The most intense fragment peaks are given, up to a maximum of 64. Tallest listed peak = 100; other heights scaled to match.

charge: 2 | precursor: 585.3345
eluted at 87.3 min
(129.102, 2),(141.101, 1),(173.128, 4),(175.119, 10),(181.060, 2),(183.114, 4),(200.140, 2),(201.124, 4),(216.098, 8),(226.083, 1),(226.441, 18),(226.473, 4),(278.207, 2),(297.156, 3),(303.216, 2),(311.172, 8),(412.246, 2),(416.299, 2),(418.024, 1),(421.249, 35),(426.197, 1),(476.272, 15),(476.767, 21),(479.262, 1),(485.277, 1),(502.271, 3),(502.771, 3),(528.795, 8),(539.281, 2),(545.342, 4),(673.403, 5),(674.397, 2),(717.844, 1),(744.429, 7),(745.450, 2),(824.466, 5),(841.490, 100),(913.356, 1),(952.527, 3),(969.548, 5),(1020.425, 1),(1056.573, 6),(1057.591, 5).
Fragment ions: 173.128 is a2, 175.119 is y1, 183.114 is b2-H2O, 201.124 is b2, 216.098 is int(SQ), 297.156 is int(QPA), 303.216 is y2, 311.172 is b3-H2O, 412.246 is y7-H2O^2, 416.299 is y3, 421.249 is y7^2, 426.197 is int(PAQE), 476.272 is y8-H2O^2, 476.767 is y8-NH3^2, 479.262 is b5-H2O, 485.277 is y8^2, 528.795 is y9^2, 539.281 is int(PAQEL), 545.342 is y4, 673.403 is y5, 744.429 is y6, 824.466 is y7-NH3, 841.490 is y7, 952.527 is y8-NH3, 969.548 is y8, 1056.573 is y9
Proposed sequence: ISQPAQELKR
Confidence: very high
Molecular formula: C50H88N16O16
Calculated monoisotopic mass: 1168.6564 Da
Explained intensity: 84%
Bond coverage: 9 of 9
Protein match: Collagen alpha-3(VI) chain (COL6A3, P12111)
Stretches of unproven order: none

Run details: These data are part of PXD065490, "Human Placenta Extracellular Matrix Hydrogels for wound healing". organism=Homo sapiens. Cleaved with trypsin. Acquisition instrument: Orbitrap Exploris 480.